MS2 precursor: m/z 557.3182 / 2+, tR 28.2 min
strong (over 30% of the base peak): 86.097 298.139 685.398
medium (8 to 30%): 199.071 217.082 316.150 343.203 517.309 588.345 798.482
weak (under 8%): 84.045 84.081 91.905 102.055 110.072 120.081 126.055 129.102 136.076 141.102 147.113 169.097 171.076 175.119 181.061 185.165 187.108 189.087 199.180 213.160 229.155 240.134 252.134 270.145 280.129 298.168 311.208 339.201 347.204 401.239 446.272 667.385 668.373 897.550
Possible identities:
1. ESVLPAAVSAR[+14.0157]	unlikely, 35%
Explained peaks:
  685.40 y_7
  86.10 L/I immonium
  298.14 b_3-H2O
  343.20 y_7++
  199.07 b_2-H2O
  316.15 b_3
  798.48 y_8
  217.08 b_2
  588.35 y_6
  517.31 y_5
  240.13 int PAA
  169.10 int PA
  141.10 int PA-CO
  185.17 int VL-CO
  339.20 int PAAV
  347.20 y_3
  102.06 a_1
  446.27 y_4
  84.05 E-H2O immonium
  189.09 a_2
  897.55 y_9
  213.16 int VL
  187.11 int SV
  667.39 y_7-H2O

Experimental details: Proteins were digested with trypsin. Fragmentation was carried out by HCD, with Q Exactive HF as the instrument.